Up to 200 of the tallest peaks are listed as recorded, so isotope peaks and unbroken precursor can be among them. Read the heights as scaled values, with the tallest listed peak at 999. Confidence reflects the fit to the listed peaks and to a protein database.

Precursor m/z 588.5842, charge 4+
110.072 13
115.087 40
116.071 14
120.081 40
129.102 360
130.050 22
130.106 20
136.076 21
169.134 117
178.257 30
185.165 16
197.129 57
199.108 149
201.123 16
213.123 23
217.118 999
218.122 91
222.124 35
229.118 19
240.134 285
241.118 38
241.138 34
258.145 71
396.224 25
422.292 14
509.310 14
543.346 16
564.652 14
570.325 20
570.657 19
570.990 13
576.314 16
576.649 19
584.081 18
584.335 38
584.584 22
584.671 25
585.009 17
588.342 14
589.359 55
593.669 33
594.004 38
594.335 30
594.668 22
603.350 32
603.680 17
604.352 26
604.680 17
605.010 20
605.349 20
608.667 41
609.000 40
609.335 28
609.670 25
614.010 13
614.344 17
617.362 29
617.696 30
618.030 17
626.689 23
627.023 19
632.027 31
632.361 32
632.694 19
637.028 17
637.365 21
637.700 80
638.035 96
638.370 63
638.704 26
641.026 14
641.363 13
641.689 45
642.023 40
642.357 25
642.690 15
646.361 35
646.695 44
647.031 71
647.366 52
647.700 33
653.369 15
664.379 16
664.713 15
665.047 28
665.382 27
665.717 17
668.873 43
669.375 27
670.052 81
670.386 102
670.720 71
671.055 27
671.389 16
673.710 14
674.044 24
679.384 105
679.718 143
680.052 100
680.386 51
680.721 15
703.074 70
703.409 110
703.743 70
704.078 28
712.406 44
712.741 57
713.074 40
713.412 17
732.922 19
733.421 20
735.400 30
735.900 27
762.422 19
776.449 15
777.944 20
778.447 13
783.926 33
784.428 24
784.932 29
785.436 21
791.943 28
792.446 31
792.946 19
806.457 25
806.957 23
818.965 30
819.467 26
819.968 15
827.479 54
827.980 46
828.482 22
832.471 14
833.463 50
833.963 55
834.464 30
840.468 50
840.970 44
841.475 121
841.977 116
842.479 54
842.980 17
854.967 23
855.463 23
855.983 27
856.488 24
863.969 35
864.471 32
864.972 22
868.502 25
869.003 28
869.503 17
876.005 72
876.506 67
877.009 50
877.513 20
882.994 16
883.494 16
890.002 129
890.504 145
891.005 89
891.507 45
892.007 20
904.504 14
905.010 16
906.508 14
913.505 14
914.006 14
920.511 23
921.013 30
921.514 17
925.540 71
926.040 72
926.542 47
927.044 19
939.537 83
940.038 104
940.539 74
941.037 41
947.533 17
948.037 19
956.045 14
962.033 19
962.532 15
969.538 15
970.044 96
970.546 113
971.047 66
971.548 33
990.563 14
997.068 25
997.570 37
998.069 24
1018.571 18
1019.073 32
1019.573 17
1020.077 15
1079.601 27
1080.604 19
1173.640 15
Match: KEPGLQIWRVEKFDLVPVPT
Certainty: 99%
Protein: Gelsolin (GSN, P06396) | Location: 64-83 | Protein's organism: Homo sapiens | Residues whose order the peaks leave open: K1-E2, P3-Q6, I7-E11, P19-T20
Explained peaks: 120.08 is imm(F), 169.13 is int. VP-CO, 197.13 is int. VP, 199.11 is y2-H2O, 201.12 is int. VE-CO, 217.12 is y2, 218.12 is y2 M+1, 229.12 is int. VE, 240.13 is b2-H2O, 241.12 is b2-NH3, 241.14 is b2-H2O M+1, 258.15 is b2, 396.22 is int. PGLQ, 509.31 is int. PGLQI, 576.31 is b14^3, 576.65 is b14^3 M+1, 584.08 is precursor-H2O^4, 584.34 is int. QIWR, 614.01 is b15^3, 614.34 is b15^3 M+1, 647.03 is b16^3, 647.37 is b16^3 M+1, 647.70 is b16^3 M+2, 653.37 is b6, 668.87 is b11^2, 669.38 is b11^2 M+1, 679.38 is b17^3, 679.72 is b17^3 M+1, 680.05 is b17^3 M+2, 680.39 is b17^3 M+3, 712.41 is b18^3, 712.74 is b18^3 M+1, 713.07 is b18^3 M+2, 713.41 is b18^3 M+3, 732.92 is b12^2, 733.42 is b12^2 M+1, 806.46 is b13^2, 806.96 is b13^2 M+1, 841.48 is y14-NH3^2, 841.98 is y14-NH3^2 M+1, 842.48 is y14-NH3^2 M+2, 842.98 is y14-NH3^2 M+3, 854.97 is b14-H2O^2, 855.46 is b14-H2O^2 M+1, 863.97 is b14^2, 864.47 is b14^2 M+1, 864.97 is b14^2 M+2, 920.51 is b15^2, 921.01 is b15^2 M+1, 921.51 is b15^2 M+2, 970.04 is b16^2, 970.55 is b16^2 M+1, 971.05 is b16^2 M+2, 971.55 is b16^2 M+3, 997.57 is y9-H2O, 1018.57 is b17^2, 1019.07 is b17^2 M+1, 1019.57 is b17^2 M+2, 1020.08 is b17^2 M+3

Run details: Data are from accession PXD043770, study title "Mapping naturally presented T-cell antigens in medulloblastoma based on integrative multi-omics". The sample comes from Homo sapiens. The sample: material: brain tumor tissue; clinical group: medulloblastoma; extract: HLA class II immunoprecipitation (Tü39 and L243). The peptides were not produced by a protease digestion step. The peptide ions were fragmented by HCD; the mass spectrometer was Orbitrap Fusion Lumos.